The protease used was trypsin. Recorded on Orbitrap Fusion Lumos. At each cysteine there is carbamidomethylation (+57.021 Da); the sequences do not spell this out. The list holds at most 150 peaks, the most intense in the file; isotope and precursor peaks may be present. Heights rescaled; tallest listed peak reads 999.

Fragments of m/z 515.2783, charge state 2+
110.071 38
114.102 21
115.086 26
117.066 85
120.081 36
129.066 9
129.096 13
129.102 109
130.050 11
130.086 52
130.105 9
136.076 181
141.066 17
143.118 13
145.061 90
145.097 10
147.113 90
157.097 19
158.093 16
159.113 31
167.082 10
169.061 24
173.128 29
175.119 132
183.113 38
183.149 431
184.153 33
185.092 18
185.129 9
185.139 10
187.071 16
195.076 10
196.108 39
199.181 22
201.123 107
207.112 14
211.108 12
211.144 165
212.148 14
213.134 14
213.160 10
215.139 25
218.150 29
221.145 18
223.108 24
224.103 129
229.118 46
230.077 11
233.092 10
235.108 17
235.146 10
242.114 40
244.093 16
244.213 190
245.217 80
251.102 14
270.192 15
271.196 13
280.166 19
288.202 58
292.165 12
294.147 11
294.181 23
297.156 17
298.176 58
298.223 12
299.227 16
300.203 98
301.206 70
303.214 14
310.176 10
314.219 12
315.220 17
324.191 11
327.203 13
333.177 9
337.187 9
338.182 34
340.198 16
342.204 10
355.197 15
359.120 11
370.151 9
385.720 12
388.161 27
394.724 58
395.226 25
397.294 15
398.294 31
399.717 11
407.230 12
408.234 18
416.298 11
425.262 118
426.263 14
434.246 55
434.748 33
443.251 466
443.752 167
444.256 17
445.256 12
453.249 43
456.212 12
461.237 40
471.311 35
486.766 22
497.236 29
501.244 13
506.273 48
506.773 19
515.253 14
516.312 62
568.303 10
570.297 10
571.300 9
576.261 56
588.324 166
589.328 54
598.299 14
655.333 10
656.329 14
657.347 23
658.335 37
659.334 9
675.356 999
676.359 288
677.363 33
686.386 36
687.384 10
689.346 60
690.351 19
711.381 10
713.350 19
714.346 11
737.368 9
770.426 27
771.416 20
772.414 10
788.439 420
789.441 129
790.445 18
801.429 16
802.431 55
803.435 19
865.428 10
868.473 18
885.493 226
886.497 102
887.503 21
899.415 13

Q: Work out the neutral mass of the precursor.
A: M = (m/z − 1.00728) × 2 = 1028.542 Da.

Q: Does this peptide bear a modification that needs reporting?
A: No modifications to list.

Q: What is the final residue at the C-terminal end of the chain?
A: It is arginine (R).

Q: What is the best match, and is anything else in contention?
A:
  GSPLSYHLR	99%

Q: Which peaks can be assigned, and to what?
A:
675.356: y5
443.251: y7^2
183.149: internal PL-CO
788.439: y6
676.359: y5 iso1
885.493: y7
136.076: imm(Y)
443.752: y7^2 iso1
588.324: y4
211.144: internal PL
175.119: y1
224.103: b3-H2O
789.441: y6 iso1
425.262: y3
201.123: internal LS
886.497: y7 iso1
145.061: b2
117.066: a2
298.176: internal SPL
288.202: y2
394.724: y6^2
434.246: y7-H2O^2
589.328: y4 iso1
506.273: precursor-H2O^2
242.114: b3
110.071: imm(H)
183.113: internal LS-H2O
658.335: y5-NH3
338.182: y5^2
184.153: internal PL-CO iso1
677.363: y5 iso2
434.748: y7-H2O^2 iso1
173.128: internal LS-CO
770.426: y6-H2O
388.161: internal SYH
395.226: y6^2 iso1
223.108: internal SY-CO
657.347: y5-H2O
486.766: y8^2
887.503: y7 iso2
771.416: y6-NH3
506.773: precursor-H2O^2 iso1
157.097: internal SP-CO
280.166: internal SPL-H2O
408.234: y3-NH3
185.092: internal SP
790.445: y6 iso2
868.473: y7-NH3
444.256: y7^2 iso2
158.093: y1-NH3
270.192: y2-H2O
355.197: b4
212.148: internal PL iso1
426.263: y3 iso1
598.299: internal PLSYH
251.102: internal SY
501.244: internal LSYH
327.203: a4
385.720: y6-H2O^2
167.082: internal SP-H2O
233.092: internal SY-H2O
772.414: y6-NH3 iso1
711.381: internal PLSYHL
337.187: b4-H2O
370.151: internal SYH-H2O
659.334: y5-NH3 iso1
Likely also present: EVLLDGADAK, charge 2, m/z 515.77; its peaks: y1 147.113, y2 218.150, b2 229.118, y3 333.177, b3 342.204, y5 461.237, y6 576.261, y7 689.346, y8 802.431